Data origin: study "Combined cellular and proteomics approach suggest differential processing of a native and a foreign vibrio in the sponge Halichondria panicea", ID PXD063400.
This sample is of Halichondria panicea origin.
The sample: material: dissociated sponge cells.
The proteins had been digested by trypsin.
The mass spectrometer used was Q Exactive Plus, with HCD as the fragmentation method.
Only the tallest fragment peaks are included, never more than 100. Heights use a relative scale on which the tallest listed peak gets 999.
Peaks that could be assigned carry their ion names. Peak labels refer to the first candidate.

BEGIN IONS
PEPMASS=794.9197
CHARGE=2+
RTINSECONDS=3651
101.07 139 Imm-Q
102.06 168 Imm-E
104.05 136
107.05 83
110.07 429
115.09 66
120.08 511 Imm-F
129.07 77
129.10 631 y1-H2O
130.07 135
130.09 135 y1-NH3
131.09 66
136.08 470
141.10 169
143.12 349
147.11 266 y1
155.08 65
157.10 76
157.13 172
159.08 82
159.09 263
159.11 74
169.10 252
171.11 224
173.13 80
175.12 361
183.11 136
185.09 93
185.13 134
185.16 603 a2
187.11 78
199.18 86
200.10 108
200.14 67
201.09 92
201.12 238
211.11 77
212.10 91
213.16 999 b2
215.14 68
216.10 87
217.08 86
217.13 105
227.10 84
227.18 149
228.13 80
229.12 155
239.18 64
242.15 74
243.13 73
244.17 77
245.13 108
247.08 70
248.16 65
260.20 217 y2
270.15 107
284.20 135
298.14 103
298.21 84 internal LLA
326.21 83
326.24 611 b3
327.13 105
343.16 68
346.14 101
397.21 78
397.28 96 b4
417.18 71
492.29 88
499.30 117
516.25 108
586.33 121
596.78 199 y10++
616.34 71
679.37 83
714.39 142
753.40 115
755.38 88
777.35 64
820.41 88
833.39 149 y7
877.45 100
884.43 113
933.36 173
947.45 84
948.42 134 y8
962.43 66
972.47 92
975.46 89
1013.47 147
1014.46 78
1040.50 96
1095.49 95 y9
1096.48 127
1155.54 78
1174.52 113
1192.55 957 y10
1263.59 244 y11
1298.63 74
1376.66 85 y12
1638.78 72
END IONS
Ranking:
  VLLAPFDNEQSDLK	0.99
PTMs: none
Chemical formula: C71H113N17O24
Error: +6.5 ppm
Intensity explained: 40%
Measured neutral mass: 1587.825 Da
Cleavage: one end was not made by the enzyme
Order not shown by the fragments: V1-L2, N8-D12